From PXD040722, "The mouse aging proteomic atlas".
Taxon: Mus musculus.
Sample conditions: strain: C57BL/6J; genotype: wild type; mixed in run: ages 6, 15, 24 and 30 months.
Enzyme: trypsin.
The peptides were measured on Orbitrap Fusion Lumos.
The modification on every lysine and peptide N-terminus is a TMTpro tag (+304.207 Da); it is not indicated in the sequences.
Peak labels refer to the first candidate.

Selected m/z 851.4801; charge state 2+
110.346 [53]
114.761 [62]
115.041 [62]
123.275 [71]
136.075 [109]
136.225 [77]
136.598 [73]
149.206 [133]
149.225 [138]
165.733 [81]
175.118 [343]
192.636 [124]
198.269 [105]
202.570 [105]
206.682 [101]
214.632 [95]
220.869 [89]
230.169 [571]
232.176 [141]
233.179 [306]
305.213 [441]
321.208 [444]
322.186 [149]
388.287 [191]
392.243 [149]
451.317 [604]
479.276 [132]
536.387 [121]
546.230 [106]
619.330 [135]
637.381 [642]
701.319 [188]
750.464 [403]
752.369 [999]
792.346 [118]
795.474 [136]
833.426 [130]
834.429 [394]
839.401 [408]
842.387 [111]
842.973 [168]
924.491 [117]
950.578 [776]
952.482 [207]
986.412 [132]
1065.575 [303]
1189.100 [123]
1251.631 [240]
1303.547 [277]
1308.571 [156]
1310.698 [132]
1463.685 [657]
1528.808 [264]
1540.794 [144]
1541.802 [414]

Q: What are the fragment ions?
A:
- y1, 451.317
- y3, 637.381
- y4, 750.464
- y6, 950.578
- y10, 1310.698
- b1, 392.243
- b2, 479.276
- b5, 752.369
- b6, 839.401
- b7, 952.482
- b8, 1065.575
- b10, 1251.631
- b4-H2O, 619.330
- a7, 924.491
- tag ion, 305.213

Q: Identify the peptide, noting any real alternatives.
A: SSTGN(deam)SILGEK - 0.99